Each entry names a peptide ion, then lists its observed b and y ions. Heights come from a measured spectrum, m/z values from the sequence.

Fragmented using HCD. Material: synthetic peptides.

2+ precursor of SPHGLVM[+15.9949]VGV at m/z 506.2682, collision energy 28
peak 118.086 / 19 (y1)
peak 175.108 / 70 (y2)
peak 185.092 / 3 (b2)
peak 274.176 / 26 (y3)
peak 296.166 / 3 (b6++)
peak 322.151 / 3 (b3)
peak 369.684 / 87 (b7++)
peak 379.172 / 4 (b4)
peak 419.218 / 19 (b8++)
peak 421.212 / 7 (y4)
peak 447.729 / 20 (b9++)
peak 492.257 / 10 (b5)
peak 520.280 / 1 (y5)
peak 591.325 / 34 (b6)
peak 738.360 / 100 (b7)
peak 827.444 / 1 (y8)
peak 837.429 / 40 (b8)
peak 894.450 / 23 (b9)

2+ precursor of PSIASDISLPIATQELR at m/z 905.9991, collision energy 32
peak 175.119 / 8 (y1)
peak 185.092 / 37 (b2)
peak 288.203 / 10 (y2)
peak 298.176 / 30 (b3)
peak 369.213 / 21 (b4)
peak 417.246 / 2 (y3)
peak 456.245 / 4 (b5)
peak 464.267 / 1 (y8++)
peak 545.304 / 4 (y4)
peak 571.272 / 34 (b6)
peak 646.352 / 7 (y5)
peak 684.356 / 6 (b7)
peak 717.389 / 11 (y6)
peak 771.388 / 5 (b8)
peak 830.473 / 4 (y7)
peak 857.473 / 1 (y16++)
peak 884.472 / 2 (b9)
peak 927.526 / 100 (y8)
peak 1040.610 / 16 (y9)
peak 1127.642 / 48 (y10)
peak 1240.726 / 17 (y11)
peak 1355.753 / 12 (y12)
peak 1442.785 / 22 (y13)
peak 1513.822 / 15 (y14)
peak 1626.906 / 2 (y15)
peak 1713.938 / 1 (y16)

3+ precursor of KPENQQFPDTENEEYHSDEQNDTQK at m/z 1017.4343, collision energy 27
peak 226.155 / 38 (b2)
peak 275.171 / 20 (y2)
peak 376.219 / 49 (y3)
peak 601.258 / 39 (y10++)
peak 605.289 / 23 (y5)
peak 682.789 / 38 (y11++)
peak 725.358 / 20 (b6)
peak 862.390 / 34 (y7)
peak 872.426 / 43 (b7)
peak 977.417 / 24 (y8)
peak 983.898 / 48 (y16++)
peak 993.927 / 42 (b16++)
peak 1064.449 / 62 (y9)
peak 1084.506 / 34 (b9)
peak 1089.938 / 100 (y18++)
peak 1094.956 / 34 (b18++)
peak 1163.473 / 24 (y19++)
peak 1201.508 / 33 (y10)
peak 1338.042 / 24 (b22++)
peak 1452.595 / 26 (b24++)

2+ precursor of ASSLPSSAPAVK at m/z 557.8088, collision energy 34
peak 147.113 / 3 (y1)
peak 159.076 / 6 (b2)
peak 246.108 / 12 (b3)
peak 246.181 / 3 (y2)
peak 317.218 / 1 (y3)
peak 359.193 / 1 (b4)
peak 378.716 / 37 (y8++)
peak 414.271 / 36 (y4)
peak 435.258 / 1 (y9++)
peak 485.308 / 4 (y5)
peak 572.340 / 8 (y6)
peak 659.372 / 15 (y7)
peak 756.425 / 100 (y8)
peak 869.509 / 3 (y9)
peak 956.541 / 3 (y10)
peak 1043.573 / 1 (y11)

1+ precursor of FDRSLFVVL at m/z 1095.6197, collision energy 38
peak 263.103 / 16 (b2)
peak 419.204 / 66 (b3)
peak 506.236 / 23 (b4)
peak 766.388 / 55 (b6)
peak 833.524 / 100 (y7)
peak 865.457 / 26 (b7)

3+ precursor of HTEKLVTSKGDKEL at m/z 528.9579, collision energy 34
peak 132.102 / 58 (y1)
peak 239.114 / 99 (b2)
peak 305.171 / 40 (b5++)
peak 345.195 / 15 (y6++)
peak 354.706 / 59 (b6++)
peak 368.156 / 24 (b3)
peak 388.711 / 17 (y7++)
peak 389.239 / 21 (y3)
peak 439.235 / 50 (y8++)
peak 496.251 / 47 (b4)
peak 512.793 / 22 (b9++)
peak 561.288 / 63 (y5)
peak 598.817 / 37 (b11++)
peak 609.336 / 58 (b5)
peak 662.865 / 69 (b12++)
peak 689.383 / 67 (y6)
peak 708.404 / 25 (b6)
peak 724.404 / 64 (y13++)
peak 727.386 / 53 (b13++)
peak 776.415 / 73 (y7)
peak 877.463 / 100 (y8)
peak 976.531 / 50 (y9)
peak 1089.615 / 14 (y10)